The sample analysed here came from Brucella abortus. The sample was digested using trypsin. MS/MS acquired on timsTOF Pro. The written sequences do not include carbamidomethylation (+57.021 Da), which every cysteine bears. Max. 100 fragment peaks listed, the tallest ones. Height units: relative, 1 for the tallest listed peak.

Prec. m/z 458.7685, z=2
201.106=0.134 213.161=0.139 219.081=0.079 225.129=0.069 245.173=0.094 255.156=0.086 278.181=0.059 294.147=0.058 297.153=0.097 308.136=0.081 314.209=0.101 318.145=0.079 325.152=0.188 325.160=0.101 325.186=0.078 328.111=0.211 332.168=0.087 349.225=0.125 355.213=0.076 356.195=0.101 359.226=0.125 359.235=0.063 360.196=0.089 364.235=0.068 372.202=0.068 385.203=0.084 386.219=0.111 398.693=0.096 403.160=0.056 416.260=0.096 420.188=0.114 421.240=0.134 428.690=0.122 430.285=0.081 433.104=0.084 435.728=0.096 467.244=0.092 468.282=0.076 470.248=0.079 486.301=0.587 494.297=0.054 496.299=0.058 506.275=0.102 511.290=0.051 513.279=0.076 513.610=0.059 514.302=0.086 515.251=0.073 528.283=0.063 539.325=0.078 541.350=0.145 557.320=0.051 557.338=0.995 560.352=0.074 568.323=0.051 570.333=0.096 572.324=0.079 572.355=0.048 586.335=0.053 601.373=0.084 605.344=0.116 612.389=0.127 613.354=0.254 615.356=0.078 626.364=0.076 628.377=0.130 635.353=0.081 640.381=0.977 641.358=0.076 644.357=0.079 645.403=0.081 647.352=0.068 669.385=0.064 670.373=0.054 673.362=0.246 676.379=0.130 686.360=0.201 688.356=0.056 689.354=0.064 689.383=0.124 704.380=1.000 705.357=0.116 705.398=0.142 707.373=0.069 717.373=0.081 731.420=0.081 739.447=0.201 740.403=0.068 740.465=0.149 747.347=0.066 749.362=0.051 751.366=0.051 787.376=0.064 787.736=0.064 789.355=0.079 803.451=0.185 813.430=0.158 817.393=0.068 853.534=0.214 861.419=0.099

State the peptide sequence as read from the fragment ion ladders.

The precursor sits at m/z 458.7685 with charge 2+, so the neutral mass is 915.522 Da.

y ladder (C-terminus first), start = water + proton (19.018):
y 486.301: +467.283 = an unread stretch
y 557.338: +71.037 = A
y 704.380: +147.042 = M(+15.99)
y 803.451: +99.071 = V
Subtracting the last y ion from MH+: 113.08 = L/I

From a start of one proton (1.007), the b ions read from the N-terminal end:
b2 213.161: +212.154 = a gap that could be L/I + V
b3 360.196: +147.035 = M(+15.99)
b5 528.283: +168.087 = a gap that could be A + P
b6 641.358: +113.075 = L/I
The last b ion falls 257.16 short of MH+ minus water, which corresponds to a gap that could be R + T

The complement of y 486.301 lies 97.05 from b 528.283: P

Reading, N- to C-terminus: LVM(ox)APL<gap 257.16> (unresolved stretches are given as masses). Read L as L or I.

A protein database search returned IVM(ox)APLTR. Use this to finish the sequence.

257.16 = TR (calculated 257.149)
The whole peptide comes to 915.521 Da, against 915.522 measured.

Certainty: very high
Peak annotations: 486.301 y4 | 557.338 y5 | 704.380 y6 | 803.451 y7 | 213.161 b2 | 360.196 b3 | 528.283 b5 | 641.358 b6 | 539.325 y5-18 | 640.381 y6-64 | 686.360 y6-18 | 739.447 y7-64 | 318.145 internal-VM(ox)A